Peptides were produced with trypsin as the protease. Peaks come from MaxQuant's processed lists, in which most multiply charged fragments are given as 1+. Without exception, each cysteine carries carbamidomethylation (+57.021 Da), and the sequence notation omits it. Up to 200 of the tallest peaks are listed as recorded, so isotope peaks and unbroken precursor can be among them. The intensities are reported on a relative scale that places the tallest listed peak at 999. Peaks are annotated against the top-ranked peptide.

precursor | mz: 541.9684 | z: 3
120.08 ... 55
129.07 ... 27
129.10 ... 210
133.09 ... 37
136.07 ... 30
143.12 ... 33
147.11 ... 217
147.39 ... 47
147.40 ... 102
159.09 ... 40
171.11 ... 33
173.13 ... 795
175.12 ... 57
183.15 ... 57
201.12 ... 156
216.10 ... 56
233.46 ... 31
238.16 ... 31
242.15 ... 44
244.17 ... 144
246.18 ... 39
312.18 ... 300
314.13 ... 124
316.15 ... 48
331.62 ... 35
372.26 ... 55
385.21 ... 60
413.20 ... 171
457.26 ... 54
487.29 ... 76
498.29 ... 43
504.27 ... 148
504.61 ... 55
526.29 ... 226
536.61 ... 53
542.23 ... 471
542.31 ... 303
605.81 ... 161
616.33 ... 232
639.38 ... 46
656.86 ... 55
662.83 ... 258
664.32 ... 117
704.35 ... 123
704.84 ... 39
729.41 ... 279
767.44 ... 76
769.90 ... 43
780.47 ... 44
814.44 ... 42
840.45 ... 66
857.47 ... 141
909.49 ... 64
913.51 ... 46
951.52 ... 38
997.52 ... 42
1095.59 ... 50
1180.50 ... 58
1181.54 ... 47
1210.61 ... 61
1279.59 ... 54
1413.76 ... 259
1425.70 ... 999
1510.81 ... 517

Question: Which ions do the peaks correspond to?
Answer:
147.11	y(1)
244.17	y(2)
372.26	y(3)
487.29	y(4)
616.33	y(5)
729.41	y(6)
857.47	y(7)
656.86	y(11)++
1413.76	y(12)
1510.81	y(13)
526.29	b(5)
639.38	b(6)
767.44	b(7)
129.10	y(1)-H2O
840.45	y(7)-NH3
183.15	a(2)
498.29	a(5)
314.13	int(PTD)
316.15	int(TDV)
413.20	int(PTDV)

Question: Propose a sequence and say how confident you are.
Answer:
1. LPTDVLQQLEDKPK (confidence 0.99)

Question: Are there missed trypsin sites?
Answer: None present.